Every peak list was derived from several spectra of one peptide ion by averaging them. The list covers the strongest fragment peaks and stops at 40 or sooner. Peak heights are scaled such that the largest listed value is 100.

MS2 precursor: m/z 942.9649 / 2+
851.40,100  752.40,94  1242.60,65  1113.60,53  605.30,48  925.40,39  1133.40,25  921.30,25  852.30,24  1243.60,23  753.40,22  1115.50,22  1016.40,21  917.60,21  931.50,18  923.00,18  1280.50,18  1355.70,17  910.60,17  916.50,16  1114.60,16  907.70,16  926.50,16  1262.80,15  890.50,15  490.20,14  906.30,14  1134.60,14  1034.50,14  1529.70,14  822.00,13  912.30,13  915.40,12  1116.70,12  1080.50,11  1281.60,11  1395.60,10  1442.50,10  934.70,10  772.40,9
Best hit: LELSSIEYVVFDEADR [0.99]
Monoisotopic mass: 1883.9153 Da; Matched intensity: 58%; Source protein: ATP-dependent RNA helicase dbp10 (dbp10, Q09719); Order taken from the database: L1-E2, Y8-V9, E13-R16
Peaks accounted for: 490.20 y4, 605.30 y5, 752.40 y6, 753.40 y6 13C, 772.40 b7, 822.00 y14^2, 851.40 y7, 852.30 y7 13C, 1034.50 b9, 1113.60 y9, 1114.60 y9 13C, 1242.60 y10, 1243.60 y10 13C, 1262.80 b11-H2O, 1355.70 y11, 1395.60 b12, 1529.70 y13

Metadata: The biological source of the sample is Schizosaccharomyces pombe. Fragmentation was carried out by CID. Low-resolution MS/MS; allow 0.5 m/z on fragment masses.